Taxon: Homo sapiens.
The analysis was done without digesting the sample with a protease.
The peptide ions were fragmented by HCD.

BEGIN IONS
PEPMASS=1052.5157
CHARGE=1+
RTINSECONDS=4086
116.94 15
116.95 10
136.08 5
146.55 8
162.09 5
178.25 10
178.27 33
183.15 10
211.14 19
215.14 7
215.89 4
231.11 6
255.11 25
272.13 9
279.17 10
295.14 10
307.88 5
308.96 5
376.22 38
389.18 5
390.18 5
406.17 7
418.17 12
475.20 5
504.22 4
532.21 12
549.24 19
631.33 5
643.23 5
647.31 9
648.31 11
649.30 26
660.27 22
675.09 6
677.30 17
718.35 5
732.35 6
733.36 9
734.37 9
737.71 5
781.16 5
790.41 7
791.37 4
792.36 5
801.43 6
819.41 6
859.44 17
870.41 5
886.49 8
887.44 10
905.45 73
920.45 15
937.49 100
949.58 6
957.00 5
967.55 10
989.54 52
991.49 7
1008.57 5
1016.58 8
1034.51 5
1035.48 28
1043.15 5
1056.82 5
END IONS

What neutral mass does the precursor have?
Multiplying (m/z − 1.00728) by 1 gives a neutral mass of 1051.508 Da.

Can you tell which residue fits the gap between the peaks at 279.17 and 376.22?
Between the peaks lies a gap of 97.05, matching proline (P), for which the residue mass is 97.05.

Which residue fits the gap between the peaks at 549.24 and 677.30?
The interval measures 128.06 and matches glutamine (Q), residue mass 128.06.

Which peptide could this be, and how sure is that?
* DRYGGQPLF, probability 99%

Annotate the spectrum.
279.17 y2 +LF, 376.22 y3 +P, 937.49 y8, 272.13 b2 +DR, 549.24 b5 +YGG, 677.30 b6 +Q, 887.44 b8 +PL, 475.20 b4-NH3, 532.21 b5-NH3, 660.27 b6-NH3, 870.41 b8-NH3, 649.30 a6, 859.44 a8, 1034.51 precursor-H2O, 1035.48 precursor-NH3, 406.17 int. YGGQ, 136.08 immonium Y

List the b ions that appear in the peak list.
b2, b5, b6 and b8.

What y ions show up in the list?
y2, y3 and y8.

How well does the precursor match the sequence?
That is an error of -0.3 ppm, since the calculated m/z is 1052.5160.

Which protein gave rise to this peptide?
Heterogeneous nuclear ribonucleoprotein U-like protein 2 (HNRNPUL2, Q1KMD3), residues 262 to 270.